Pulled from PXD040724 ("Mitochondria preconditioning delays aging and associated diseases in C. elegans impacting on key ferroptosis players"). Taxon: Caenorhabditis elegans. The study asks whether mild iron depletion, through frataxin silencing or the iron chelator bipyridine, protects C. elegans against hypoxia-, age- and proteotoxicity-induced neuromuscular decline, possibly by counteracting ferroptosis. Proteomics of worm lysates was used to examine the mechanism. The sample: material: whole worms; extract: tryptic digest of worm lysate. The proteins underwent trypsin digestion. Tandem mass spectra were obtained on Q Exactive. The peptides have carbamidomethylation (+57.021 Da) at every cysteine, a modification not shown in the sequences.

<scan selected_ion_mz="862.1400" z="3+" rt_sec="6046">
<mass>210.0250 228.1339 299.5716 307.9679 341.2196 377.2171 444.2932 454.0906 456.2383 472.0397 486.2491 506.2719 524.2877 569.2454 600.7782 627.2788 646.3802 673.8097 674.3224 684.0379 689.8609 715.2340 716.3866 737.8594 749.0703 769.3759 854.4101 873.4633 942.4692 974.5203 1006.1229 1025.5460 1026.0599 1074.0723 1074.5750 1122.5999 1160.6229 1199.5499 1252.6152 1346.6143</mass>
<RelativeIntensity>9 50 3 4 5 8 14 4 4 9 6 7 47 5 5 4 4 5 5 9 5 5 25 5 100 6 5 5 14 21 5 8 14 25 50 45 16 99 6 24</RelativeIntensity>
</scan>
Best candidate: INIPPPHVTNEVISVTGEKDGVLR - 0.90
Calculated mass: 2583.4021 Da
Precursor error: -1.5 ppm
Cleavages seen: 7 of 23
From protein: K Homology domain-containing protein (vgln-1, Q17832)
Protein positions: 241-264
Stretches of unproven order: I1-N2, P6-I13, S14-V15, T16-D20, G21-R24
Assignments:
- b2, 228.1339
- y20^2+ M+1, 1074.5750
- y21^2+, 1122.5999
- y20^2+, 1074.0723
- y9, 974.5203
- y11, 1160.6229
- y4, 444.2932
- y19^2+, 1025.5460
- b3, 341.2196